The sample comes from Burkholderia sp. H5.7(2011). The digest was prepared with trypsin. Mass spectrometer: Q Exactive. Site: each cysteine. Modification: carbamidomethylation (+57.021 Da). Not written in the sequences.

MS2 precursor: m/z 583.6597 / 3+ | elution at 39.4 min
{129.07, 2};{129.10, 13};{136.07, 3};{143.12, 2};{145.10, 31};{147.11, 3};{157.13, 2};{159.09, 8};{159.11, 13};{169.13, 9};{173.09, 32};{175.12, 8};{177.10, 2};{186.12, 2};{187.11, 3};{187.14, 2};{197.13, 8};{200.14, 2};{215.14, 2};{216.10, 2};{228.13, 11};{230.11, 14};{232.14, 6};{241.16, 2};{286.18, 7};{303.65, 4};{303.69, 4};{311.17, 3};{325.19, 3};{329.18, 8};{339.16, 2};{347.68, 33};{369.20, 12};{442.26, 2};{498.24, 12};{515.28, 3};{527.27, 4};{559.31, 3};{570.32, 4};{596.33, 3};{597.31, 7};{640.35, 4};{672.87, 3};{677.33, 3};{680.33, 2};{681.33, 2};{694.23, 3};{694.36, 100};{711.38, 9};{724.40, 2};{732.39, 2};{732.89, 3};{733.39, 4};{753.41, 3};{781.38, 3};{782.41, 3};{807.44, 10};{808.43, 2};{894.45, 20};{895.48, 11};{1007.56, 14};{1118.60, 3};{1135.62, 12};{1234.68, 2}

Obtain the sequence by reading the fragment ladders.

Precursor neutral mass is 1747.957 Da (m/z 583.6597, charge state 3+).

y series, C-terminal end first, starting from the mass of water plus a proton (19.018):
y1 175.12: +156.10 = R
y2 232.14: +57.02 = G
y3 369.20: +137.06 = H
y4 498.24: +129.04 = E
y5 597.31: +99.07 = V
y6 694.36: +97.05 = P
y7 807.44: +113.08 = L/I
y9 1007.56: +200.12 = a gap that may be L/I + S, or T + V (this step gives no order)
y10 1135.62: +128.06 = Q
y11 1234.68: +99.06 = V
From the last y ion to the intact peptide (MH+): 514.28 = a gap, not read here

Reading from the N-terminal end, the b series starts at a proton (1.007):
b2 173.09: +172.08 = a gap that may be A + T (this step gives no order)
b3 286.18: +113.09 = L/I
b5 515.28: +229.10 = a gap that may be Q + T (this step gives no order)

Together the steps give <172.08>L<229.10>VQ<200.12>LPVEHGR, with each open stretch written as its mass. Read L as L or I.

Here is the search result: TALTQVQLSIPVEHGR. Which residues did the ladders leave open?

172.08: TA, 172.085 by calculation
229.10: TQ, 229.106 by calculation
200.12: LS, 200.116 by calculation
The peptide's calculated mass is 1747.958 Da.

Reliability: 0.99
Matched peaks: y1 +R 175.12 | y2 +G 232.14 | y3 +H 369.20 | y4 +E 498.24 | y5 +V 597.31 | y6 +P 694.36 | y6++ 347.68 | y7 +I 807.44 | y9 +LS 1007.56 | y10 +Q 1135.62 | y11 +V 1234.68 | y13++ +TQ 732.39 | b2 +TA 173.09 | b3 +L 286.18 | b5 +TQ 515.28 | y6-NH3 677.33 | y10-NH3 1118.60 | y10-H2O++ 559.31 | y12-H2O++ 672.87 | b6-H2O 596.33 | b7-H2O 724.40 | a2 145.10 | internal PV-CO 169.13 | internal LT-CO 187.14 | internal PV 197.13 | internal QV-CO 200.14 | internal LT 215.14 | internal QV 228.13 | internal TQ 230.11 | internal TQV-H2O 311.17 | internal TQV 329.18 | internal LTQV 442.26 | y13++ 13C 732.89 | y13++ 13C2 733.39